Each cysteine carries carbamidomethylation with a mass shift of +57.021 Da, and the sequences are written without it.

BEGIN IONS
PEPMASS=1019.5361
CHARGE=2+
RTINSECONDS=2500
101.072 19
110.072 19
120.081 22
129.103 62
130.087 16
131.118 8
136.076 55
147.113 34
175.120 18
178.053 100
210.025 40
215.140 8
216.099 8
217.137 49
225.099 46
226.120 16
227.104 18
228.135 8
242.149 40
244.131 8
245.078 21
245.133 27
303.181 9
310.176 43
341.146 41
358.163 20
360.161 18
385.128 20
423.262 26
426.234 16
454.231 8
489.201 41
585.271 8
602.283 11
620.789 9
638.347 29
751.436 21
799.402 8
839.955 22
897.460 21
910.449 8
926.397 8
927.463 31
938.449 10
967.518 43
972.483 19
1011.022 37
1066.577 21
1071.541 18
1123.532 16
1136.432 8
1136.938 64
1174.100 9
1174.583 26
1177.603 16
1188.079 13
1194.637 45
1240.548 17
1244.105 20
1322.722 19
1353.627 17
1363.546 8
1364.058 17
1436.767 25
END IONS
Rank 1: MIDELNKQVSELSQLYK
Estimated confidence: firm, 99%
Also possible: none close
Mods: none
Molecular formula: C89H148N22O30S
Calculated mass: 2037.0452 Da
Precursor error: +6.1 ppm
Bonds covered: 13 of 16
Protein: Ankycorbin (RAI14, Q9P0K7)
Position in protein: 637-653
Labelled peaks: 101.072 Imm-Q, 129.103 y1-H2O, 130.087 y1-NH3, 136.076 Imm-Y, 147.113 y1, 216.099 internal SQ, 217.137 a2, 228.135 internal LN, 242.149 internal QL, 245.078 internal DE, 245.133 b2, 310.176 y2, 358.163 internal IDE, 360.161 b3, 423.262 y3, 489.201 b4, 602.283 b5, 638.347 y5, 751.436 y6, 799.402 b14-H2O²⁺, 839.955 y14²⁺, 897.460 y15²⁺, 967.518 y8, 972.483 b8, 1011.022 precursor-NH3²⁺, 1066.577 y9, 1071.541 b9, 1177.603 y10-NH3, 1194.637 y10, 1322.722 y11, 1436.767 y12

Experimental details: Organism: Homo sapiens. Recorded for this sample: strain: HUVEC; material: endothelial cell lysate immunoprecipitate; treatment: untreated; time: 0 min; method: nanoLC-MS/MS Q Exactive, label-free DDA. Digestion was done with trypsin. Ions fragmented via HCD.